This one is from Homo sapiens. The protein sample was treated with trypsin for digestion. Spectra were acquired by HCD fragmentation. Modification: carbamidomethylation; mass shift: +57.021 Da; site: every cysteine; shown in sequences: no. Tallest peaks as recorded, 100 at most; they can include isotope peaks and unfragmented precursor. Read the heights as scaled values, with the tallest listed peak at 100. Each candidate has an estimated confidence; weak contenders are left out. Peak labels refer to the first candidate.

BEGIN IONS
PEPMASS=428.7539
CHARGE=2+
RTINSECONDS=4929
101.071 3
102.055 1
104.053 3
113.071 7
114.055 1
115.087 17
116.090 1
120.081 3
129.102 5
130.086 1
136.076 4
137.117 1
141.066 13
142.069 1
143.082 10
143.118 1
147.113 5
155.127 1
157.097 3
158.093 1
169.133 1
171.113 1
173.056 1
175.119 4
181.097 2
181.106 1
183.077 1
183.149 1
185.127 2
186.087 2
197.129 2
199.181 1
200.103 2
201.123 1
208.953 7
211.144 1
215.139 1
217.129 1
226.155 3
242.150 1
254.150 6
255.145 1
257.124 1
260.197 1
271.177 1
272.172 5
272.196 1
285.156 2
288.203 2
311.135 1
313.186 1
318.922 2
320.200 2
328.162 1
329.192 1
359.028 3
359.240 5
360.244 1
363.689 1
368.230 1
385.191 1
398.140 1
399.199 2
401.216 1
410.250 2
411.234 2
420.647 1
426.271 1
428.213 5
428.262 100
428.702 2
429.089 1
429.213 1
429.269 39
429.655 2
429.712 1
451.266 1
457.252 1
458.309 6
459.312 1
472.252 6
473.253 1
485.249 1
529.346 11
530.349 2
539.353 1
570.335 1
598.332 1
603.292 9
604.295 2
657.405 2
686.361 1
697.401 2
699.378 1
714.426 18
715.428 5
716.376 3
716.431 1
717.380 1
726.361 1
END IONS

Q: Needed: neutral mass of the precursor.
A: The value is 855.493 Da, the product of (m/z − 1.00728) and 2.

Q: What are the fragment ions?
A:
imm(Q) 101.071
a1 115.087
a1+i 116.090
b1 143.082
y1-NH3 158.093
y1 175.119
b2 200.103
int. AVA 242.150
int. GQA 257.124
y2-NH3 271.177
y2 288.203
b3-NH3 311.135
b3 328.162
y3 359.240
y3+i 360.244
b4 399.199
y4 458.309
y4+i 459.312
y5 529.346
y5+i 530.349
y6 657.405
y7-NH3 697.401
y7 714.426
y7+i 715.428
y7+2i 716.431

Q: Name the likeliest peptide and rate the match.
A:
#1 [Carbamyl]-VGQAVALR (prob. 0.99)

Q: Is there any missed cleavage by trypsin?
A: Count: 0.

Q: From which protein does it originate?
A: C-terminal-binding protein 1 (CTBP1, Q13363), residues 185 to 192.

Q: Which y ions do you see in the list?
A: y1, y2, y3, y4, y5, y6 and y7.